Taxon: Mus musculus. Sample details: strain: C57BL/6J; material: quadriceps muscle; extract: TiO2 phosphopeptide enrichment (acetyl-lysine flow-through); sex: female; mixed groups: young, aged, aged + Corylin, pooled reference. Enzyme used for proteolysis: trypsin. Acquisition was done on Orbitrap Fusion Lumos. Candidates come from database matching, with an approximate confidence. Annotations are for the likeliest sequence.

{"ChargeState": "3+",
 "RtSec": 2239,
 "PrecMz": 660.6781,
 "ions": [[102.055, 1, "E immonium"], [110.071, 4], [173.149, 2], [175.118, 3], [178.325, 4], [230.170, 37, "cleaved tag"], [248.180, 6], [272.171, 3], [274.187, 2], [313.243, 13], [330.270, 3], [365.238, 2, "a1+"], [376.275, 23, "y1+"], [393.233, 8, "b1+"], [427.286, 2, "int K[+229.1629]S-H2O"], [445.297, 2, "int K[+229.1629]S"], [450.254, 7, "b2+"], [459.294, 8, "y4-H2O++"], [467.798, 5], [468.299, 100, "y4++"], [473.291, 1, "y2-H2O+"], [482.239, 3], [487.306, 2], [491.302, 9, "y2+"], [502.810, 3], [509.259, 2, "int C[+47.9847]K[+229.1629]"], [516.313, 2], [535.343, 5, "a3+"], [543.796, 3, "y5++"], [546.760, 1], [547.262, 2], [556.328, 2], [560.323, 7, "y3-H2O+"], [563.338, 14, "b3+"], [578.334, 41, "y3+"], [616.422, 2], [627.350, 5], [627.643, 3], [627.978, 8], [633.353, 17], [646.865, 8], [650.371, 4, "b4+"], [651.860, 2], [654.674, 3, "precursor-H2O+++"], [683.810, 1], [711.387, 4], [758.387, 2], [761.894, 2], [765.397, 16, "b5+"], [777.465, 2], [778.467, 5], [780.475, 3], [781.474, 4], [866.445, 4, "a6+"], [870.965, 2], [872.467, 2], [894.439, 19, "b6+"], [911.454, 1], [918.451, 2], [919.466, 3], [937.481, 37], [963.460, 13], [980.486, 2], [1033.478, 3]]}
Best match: [+229.1629]-YGISDEC[+47.9847]K[+229.1629]SDK[+229.1629]
Confidence: 90%
Alternative assignments: none
Modified residues: a TMT 6/10/11-plex tag on the N-terminus, trioxidation on C7, a TMT 6/10/11-plex tag on K8 and a TMT 6/10/11-plex tag on K11
Molecular formula: C75[13C]12H141N16[15N]3O30S
Precursor mass error: -0.1 ppm
Source protein: Titin (Ttn, A2ASS6)
Residues whose order the peaks leave open: none